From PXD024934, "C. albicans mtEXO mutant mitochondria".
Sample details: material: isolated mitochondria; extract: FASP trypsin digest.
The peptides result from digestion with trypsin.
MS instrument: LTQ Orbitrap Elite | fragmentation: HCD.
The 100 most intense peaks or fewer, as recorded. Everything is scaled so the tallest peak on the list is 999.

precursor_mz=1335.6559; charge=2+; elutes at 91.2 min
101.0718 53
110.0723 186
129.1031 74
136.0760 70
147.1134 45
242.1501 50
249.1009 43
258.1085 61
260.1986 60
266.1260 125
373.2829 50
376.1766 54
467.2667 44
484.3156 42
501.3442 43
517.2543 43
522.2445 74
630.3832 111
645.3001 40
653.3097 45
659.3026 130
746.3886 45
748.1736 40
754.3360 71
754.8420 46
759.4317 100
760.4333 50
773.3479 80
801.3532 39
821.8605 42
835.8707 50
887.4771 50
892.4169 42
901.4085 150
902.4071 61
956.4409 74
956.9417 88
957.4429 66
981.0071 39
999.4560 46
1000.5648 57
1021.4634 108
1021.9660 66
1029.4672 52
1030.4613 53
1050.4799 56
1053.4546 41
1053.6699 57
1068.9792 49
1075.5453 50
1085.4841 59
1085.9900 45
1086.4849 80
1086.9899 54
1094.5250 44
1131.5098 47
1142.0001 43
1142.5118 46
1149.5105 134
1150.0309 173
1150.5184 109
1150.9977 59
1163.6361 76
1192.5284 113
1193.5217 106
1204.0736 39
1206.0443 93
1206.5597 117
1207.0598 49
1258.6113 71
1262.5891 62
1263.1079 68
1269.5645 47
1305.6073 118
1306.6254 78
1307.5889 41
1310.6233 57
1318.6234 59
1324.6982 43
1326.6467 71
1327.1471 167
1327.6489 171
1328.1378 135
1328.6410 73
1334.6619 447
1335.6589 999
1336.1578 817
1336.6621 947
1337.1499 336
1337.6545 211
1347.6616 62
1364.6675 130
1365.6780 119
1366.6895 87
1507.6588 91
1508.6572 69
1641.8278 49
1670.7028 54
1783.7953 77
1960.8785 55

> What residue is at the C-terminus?
Lysine, symbol K.

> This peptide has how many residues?
The peptide is 21 residues long.

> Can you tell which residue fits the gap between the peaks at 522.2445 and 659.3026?
The observed gap, 137.0581, agrees with the residue mass of histidine (H), 137.0589.

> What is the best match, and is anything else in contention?
1. HQQQHNQQYLSDYLQEEQILK, 99%

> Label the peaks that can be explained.
- 147.1134: y1
- 260.1986: y2
- 373.2829: y3
- 501.3442: y4
- 630.3832: y5
- 759.4317: y6
- 887.4771: y7
- 1000.5648: y8
- 1163.6361: y9
- 1641.8278: y13
- 266.1260: b2
- 522.2445: b4
- 659.3026: b5
- 773.3479: b6
- 901.4085: b7
- 1029.4672: b8
- 1192.5284: b9
- 1305.6073: b10
- 653.3097: b10^2
- 1507.6588: b12
- 754.3360: b12^2
- 1670.7028: b13
- 835.8707: b13^2
- 1783.7953: b14
- 892.4169: b14^2
- 956.4409: b15^2
- 1085.4841: b17^2
- 1149.5105: b18^2
- 1206.0443: b19^2
- 1262.5891: b20^2
- 129.1031: y1-H2O
- 484.3156: y4-NH3
- 1347.6616: y11-H2O
- 1258.6113: y20-NH3^2
- 249.1009: b2-NH3
- 376.1766: b3-H2O
- 1326.6467: precursor-H2O^2
- 1327.1471: precursor-NH3^2
- 1335.6589: precursor^2
- 242.1501: int. LQ
- 258.1085: int. QE
- 101.0718: imm(Q)
- 110.0723: imm(H)
- 136.0760: imm(Y)
- 754.8420: b12^2 13C
- 760.4333: y6 13C
- 902.4071: b7 13C
- 956.9417: b15^2 13C
- 957.4429: b15^2 13C2
- 1030.4613: b8 13C
- 1085.9900: b17^2 13C
- 1086.4849: b17^2 13C2
- 1086.9899: b17^2 13C3
- 1193.5217: b9 13C
- 1327.6489: precursor-NH3^2 13C
- 1336.1578: precursor^2 13C
- 1336.6621: precursor^2 13C2
- 1508.6572: b12 13C

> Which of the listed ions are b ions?
b2, b4, b5, b6, b7, b8, b9, b10, b12, b13, b14, b15, b17, b18, b19 and b20.

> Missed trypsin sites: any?
None present.

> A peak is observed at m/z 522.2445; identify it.
Peak m/z 522.2445 -> b4: the first 4 residues (HQQQ), charge 1+.